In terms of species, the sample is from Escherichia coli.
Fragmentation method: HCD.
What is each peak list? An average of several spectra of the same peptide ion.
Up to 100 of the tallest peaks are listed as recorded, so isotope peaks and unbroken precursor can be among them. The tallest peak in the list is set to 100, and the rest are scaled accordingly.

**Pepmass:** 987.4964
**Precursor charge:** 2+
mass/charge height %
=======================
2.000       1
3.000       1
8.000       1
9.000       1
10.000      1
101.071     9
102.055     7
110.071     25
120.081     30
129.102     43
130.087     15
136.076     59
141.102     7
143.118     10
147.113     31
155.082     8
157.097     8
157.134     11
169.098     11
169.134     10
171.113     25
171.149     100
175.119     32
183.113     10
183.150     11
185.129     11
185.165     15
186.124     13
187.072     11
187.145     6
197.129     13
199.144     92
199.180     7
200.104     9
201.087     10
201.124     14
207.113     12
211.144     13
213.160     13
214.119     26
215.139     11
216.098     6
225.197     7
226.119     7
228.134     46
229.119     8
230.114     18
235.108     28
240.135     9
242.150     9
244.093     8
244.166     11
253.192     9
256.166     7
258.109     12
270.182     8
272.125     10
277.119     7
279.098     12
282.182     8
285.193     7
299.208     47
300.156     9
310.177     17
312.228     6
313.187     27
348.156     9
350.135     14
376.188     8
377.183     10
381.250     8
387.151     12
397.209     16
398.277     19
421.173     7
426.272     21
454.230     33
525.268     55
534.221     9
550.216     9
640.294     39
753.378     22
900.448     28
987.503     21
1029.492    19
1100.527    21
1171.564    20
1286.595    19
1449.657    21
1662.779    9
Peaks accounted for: y1 +K = 147.11; y2 +Y = 310.18; y3 +S = 397.21; y4 +G = 454.23; y5 +A = 525.27; y6 +D = 640.29; y7 +L = 753.38; y8 +F = 900.45; y9 +E = 1029.49; y10 +A = 1100.53; y11 +A = 1171.56; y12 +D = 1286.60; y13 +Y = 1449.66; y16 +GGV = 1662.78; b2 +VV = 199.14; b3 +L = 312.23; b5 +GG = 426.27; y1-H2O = 129.10; y1-NH3 = 130.09; a2 = 171.15; a5 = 398.28; precursor++ = 987.50; int. LG-CO = 143.12; int. GV = 157.10; int. LG = 171.11; int. VL-CO = 185.17; int. DA = 187.07; int. AE = 201.09; int. LD-CO = 201.12; int. VL = 213.16; int. GGV = 214.12; int. AGS = 216.10; int. LGG = 228.13; int. LD = 229.12; int. DAG = 244.09; int. DAA = 258.11; int. VLG = 270.18; int. AAE = 272.13; int. EF = 277.12; int. YD = 279.10; int. LDA = 300.16; int. AEF = 348.16; int. YDA = 350.14; int. FLD = 376.19; int. GGVY = 377.18; int. DAAE = 387.15; int. YDAA = 421.17; imm(E) = 102.06; imm(F) = 120.08; imm(Y) = 136.08
Candidate: VVLGGVYDAAEFLDAGSYK
P(correct): 0.99
Could also be: nothing close
Theoretical neutral mass: 1972.9782 Da
Explained intensity: 71%
Bonds covered: 16 of 18
Order not shown by the fragments: none